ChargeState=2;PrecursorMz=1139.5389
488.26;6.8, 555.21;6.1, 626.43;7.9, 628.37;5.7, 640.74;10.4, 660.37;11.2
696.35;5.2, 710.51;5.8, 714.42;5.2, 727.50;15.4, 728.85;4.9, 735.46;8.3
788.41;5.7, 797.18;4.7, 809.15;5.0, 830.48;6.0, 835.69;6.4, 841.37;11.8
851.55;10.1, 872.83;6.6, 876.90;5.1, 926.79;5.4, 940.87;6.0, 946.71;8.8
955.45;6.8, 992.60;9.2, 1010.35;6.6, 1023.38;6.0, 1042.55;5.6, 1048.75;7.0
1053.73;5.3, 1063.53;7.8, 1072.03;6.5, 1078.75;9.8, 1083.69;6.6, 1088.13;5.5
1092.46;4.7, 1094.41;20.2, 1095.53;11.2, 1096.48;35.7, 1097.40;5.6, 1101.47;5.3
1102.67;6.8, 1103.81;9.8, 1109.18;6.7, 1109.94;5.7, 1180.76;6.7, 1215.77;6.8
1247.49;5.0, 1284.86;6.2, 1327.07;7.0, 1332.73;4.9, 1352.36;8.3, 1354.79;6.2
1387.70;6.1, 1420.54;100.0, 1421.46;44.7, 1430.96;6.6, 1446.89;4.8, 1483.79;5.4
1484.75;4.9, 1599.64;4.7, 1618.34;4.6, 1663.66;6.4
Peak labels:
y4: 488.26
y6: 660.37
y8: 788.41
y10: 992.60
y14: 1420.54
y16: 1663.66
b9: 955.45
b10: 1042.55
y7-NH3: 714.42
b8-NH3: 841.37
a8: 830.48
y14+i: 1421.46
Match: VVISESGWPSDEGFGATAQNAR, very likely, 90%
Modified residues: none
Chemical formula: C98H148N28O35
Intensity explained: 36%
Bond coverage: 8 of 21
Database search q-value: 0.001
Measured neutral mass: 2277.063 Da

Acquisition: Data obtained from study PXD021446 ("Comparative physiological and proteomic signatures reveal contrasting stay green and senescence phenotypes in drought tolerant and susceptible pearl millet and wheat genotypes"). Species listed for the study: Triticum aestivum and [Pennisetum] glaucum subsp. monodii. Recorded for this sample: extract: total protein, SDS-PAGE pre-fractionated, in-gel tryptic digest. Digestion of the proteins employed trypsin. MS instrument: LTQ Orbitrap Elite | fragmentation: CID. MS2 resolution: low (0.5 m/z tolerance).